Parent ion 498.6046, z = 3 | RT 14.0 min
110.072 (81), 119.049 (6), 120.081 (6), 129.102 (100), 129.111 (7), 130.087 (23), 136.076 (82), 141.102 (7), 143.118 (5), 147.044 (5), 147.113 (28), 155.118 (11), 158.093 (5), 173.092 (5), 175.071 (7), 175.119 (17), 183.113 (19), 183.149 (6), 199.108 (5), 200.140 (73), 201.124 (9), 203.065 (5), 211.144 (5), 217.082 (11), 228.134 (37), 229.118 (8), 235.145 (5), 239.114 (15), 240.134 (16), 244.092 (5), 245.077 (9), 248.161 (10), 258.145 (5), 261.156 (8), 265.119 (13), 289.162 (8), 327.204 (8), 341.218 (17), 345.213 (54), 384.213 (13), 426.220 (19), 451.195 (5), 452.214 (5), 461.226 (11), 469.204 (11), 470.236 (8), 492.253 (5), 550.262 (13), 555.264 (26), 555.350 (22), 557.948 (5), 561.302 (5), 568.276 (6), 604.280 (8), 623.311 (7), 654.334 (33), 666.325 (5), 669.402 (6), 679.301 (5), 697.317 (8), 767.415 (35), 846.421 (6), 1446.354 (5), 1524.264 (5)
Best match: HTETVEKNPLPTK
Est. probability: 99%
Competing matches: none
Calculated monoisotopic mass: 1492.7886 Da; Matched intensity: 41%; Bonds covered: 9 of 12; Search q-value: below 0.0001; Source protein: Thymosin beta (LOC103524312, A0A1S4ES95); Protein's organism: Diaphorina citri; Precursor neutral mass: 1492.792 Da; Order not fixed by the main ion series: H1-T2, E3-T4, P9-L10
Assigned peaks:
147.113  y1
248.161  y2
345.213  y3
555.350  y5
669.402  y6
239.114  b2
469.204  b4
568.276  b5
697.317  b6
470.236  b8^2
129.102  y1-H2O
130.087  y1-NH3
327.204  y3-H2O
451.195  b4-H2O
550.262  b5-H2O
679.301  b6-H2O
461.226  b8-H2O^2
110.072  imm. H

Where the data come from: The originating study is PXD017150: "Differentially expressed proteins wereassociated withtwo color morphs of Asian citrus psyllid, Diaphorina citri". Taxon: Diaphorina citri. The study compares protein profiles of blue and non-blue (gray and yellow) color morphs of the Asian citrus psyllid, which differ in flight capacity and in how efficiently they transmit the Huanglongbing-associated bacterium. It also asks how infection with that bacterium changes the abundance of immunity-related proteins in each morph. Proteins were proteolysed with trypsin. These spectra were measured on Q Exactive.